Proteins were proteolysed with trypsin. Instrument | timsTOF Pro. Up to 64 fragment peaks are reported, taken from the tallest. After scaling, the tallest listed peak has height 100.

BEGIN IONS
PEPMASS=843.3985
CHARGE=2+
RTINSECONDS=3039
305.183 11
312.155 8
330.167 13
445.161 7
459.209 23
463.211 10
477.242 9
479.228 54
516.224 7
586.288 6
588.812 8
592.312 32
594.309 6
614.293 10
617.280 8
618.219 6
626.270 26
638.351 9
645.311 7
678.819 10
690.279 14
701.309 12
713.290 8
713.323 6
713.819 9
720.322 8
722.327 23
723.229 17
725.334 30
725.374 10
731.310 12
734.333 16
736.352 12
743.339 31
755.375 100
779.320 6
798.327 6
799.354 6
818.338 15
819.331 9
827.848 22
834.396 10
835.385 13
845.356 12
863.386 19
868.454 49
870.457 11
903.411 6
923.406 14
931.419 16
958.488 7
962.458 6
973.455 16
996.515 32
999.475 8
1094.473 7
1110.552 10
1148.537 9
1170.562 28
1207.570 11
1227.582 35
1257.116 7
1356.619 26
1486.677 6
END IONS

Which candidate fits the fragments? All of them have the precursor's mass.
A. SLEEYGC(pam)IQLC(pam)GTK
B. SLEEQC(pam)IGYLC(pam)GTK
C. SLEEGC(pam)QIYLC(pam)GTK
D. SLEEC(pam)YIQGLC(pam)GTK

The answer is SLEEGC(pam)QIYLC(pam)GTK, option C. Matched fragment ions of the b and y series: 12 for A, 14 for B, 20 for C and 12 for D.

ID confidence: 99%
Ions assigned: 305.183 is y3, 479.228 is y4, 592.312 is y5, 755.375 is y6, 868.454 is y7, 996.515 is y8, 1170.562 is y9, 1227.582 is y10, 614.293 is y10^2+, 1356.619 is y11, 678.819 is y11^2+, 743.339 is y12^2+, 330.167 is b3, 459.209 is b4, 516.224 is b5, 690.279 is b6, 818.338 is b7, 931.419 is b8, 1094.473 is b9, 1207.570 is b10, 734.333 is y12-H2O^2+, 312.155 is b3-H2O, 834.396 is parent-H2O^2+